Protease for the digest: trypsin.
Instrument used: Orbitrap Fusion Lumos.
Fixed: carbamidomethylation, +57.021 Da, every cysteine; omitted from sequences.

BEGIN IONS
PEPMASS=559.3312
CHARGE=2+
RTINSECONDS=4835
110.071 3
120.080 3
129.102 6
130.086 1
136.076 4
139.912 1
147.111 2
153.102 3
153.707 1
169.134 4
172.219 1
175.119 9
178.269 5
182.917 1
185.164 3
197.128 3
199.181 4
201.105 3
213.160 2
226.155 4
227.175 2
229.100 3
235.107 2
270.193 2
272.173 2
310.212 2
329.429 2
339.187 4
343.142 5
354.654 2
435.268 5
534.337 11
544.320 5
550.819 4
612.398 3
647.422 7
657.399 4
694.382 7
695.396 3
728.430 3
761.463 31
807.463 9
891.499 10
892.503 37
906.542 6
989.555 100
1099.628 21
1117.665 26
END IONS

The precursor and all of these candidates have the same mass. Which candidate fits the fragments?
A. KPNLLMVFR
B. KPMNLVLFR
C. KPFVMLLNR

Answer: B, KPMNLVLFR. Matched b and y ion counts: 4 for A, 8 for B and 4 for C.

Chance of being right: 0.99
Peak annotations:
989.555  y8
892.503  y7
761.463  y6
534.337  y4
175.119  y1
647.422  y5
343.142  int PMN
435.268  y3
550.819  prec-NH3++
339.187  b3-H2O
226.155  b2
120.080  imm F
201.105  int PM-CO
229.100  int PM
185.164  int LV-CO
213.160  int LV
Looks chimeric with: LPVIAATIYR/2 at m/z 558.84, with b3 310.212, y6 694.382, y7 807.463, y8 906.542